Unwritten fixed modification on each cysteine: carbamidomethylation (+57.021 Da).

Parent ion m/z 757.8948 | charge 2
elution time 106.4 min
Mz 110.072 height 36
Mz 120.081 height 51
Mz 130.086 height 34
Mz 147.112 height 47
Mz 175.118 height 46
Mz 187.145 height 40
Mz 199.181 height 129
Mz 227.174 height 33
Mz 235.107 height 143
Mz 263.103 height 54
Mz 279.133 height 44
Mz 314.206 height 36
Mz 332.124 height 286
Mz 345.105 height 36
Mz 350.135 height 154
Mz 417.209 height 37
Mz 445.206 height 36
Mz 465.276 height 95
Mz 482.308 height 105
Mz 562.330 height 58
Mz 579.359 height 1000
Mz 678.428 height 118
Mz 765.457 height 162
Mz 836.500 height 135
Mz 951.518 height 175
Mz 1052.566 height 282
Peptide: DFSITDASVPPPLR
Confidence: high, 99%
Modifications: none; Chemical formula: C68H107N17O22; Calculated monoisotopic mass: 1513.7777 Da; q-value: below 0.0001; Source protein: pullulanase (CHLRE_11g476650v5, A0A2K3D8D2); Position in protein: 472-485; Species: Chlamydomonas reinhardtii; Neutral mass: 1513.775 Da
Fragment ions:
mz,ion
175.118,y1
482.308,y4
579.359,y5
678.428,y6
765.457,y7
836.500,y8
951.518,y9
1052.566,y10
263.103,b2
350.135,b3
465.276,y4-NH3
562.330,y5-NH3
332.124,b3-H2O
445.206,b4-H2O
235.107,a2
120.081,F immonium

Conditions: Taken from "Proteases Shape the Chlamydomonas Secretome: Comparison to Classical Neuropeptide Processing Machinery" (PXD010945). The sample is from Chlamydomonas reinhardtii. Recorded for this sample: material: soluble secretome of mating gametes; extract: SDS-PAGE gel slice, tryptic digest. For digestion, trypsin was used. The mass spectrometer used for acquisition was Orbitrap Fusion.